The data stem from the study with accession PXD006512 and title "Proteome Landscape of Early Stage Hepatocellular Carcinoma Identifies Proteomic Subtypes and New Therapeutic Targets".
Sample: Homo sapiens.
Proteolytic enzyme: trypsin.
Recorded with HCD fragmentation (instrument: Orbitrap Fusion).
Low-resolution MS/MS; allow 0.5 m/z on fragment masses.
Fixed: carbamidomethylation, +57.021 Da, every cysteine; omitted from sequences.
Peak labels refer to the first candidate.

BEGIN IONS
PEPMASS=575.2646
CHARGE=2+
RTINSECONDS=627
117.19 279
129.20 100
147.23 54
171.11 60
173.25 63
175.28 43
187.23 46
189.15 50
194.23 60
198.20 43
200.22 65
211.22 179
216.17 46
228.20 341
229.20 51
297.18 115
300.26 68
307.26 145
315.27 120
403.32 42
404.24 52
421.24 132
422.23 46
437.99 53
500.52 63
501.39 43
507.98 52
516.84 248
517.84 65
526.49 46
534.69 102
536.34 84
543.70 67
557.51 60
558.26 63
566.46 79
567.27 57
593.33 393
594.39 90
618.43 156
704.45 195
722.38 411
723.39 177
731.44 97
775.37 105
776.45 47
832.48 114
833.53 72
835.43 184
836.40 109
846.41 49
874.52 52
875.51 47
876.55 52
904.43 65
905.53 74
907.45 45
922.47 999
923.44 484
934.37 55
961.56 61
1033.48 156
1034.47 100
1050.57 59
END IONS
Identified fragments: [(147.23, "y(1)"), (307.26, "y(2)"), (421.24, "y(3)"), (536.34, "y(4)"), (593.33, "y(5)"), (722.38, "y(6)"), (835.43, "y(7)"), (922.47, "y(8)"), (1050.57, "y(9)"), (228.20, "b(2)"), (315.27, "b(3)"), (557.51, "b(5)"), (129.20, "y(1)-H2O"), (403.32, "y(3)-H2O"), (404.24, "y(3)-NH3"), (904.43, "y(8)-H2O"), (905.53, "y(8)-NH3"), (1033.48, "y(9)-NH3"), (516.84, "y(9)-H2O++"), (211.22, "b(2)-NH3"), (200.22, "a(2)"), (297.18, "b(3)-H2O or y(5)++"), (566.46, "precursor-H2O++"), (422.23, "y(3) isotope"), (594.39, "y(5) isotope"), (723.39, "y(6) isotope"), (836.40, "y(7) isotope"), (923.44, "y(8) isotope"), (1034.47, "y(9)-NH3 isotope")]
Leading candidate: VQSIEGDNCK
Estimated confidence: 99%
Runners-up: none found
Elemental formula: C45H76N14O19S; Monoisotopic mass: 1148.5132 Da; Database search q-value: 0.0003; Protein match: Protein FAM185A (FAM185A, Q8N0U4); Location: 164-173